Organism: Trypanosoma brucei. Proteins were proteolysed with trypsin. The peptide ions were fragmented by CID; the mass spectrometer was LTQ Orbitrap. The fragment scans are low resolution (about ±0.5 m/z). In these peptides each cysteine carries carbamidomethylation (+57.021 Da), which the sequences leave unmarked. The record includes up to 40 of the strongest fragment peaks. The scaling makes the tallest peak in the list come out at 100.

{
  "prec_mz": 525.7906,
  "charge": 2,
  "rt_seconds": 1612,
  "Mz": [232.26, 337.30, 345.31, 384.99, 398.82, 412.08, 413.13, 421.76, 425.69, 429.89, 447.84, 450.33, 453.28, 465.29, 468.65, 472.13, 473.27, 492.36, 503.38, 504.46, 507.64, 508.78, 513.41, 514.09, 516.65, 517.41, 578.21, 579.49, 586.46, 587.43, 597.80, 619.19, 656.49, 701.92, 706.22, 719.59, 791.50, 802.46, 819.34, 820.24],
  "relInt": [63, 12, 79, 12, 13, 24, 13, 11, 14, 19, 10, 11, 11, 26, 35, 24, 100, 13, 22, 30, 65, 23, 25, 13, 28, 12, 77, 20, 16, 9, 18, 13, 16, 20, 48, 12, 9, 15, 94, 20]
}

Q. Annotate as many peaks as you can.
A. 232.26 = y2 +GR, 345.31 = y3 +I, 473.27 = y4 +Q, 586.46 = y5 +L, 421.76 = y7++ +QQ, 337.30 = b3 +[Gln->pyro-Glu]-QPQ, 465.29 = b4 +Q, 578.21 = b5 +L, 706.22 = b6 +Q, 819.34 = b7 +I, 802.46 = b7-NH3, 820.24 = b7 iso1

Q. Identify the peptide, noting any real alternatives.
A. [Gln->pyro-Glu]-QPQQLQIGR
Certainty: 0.99
Other candidates: none close

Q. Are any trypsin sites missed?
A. Zero.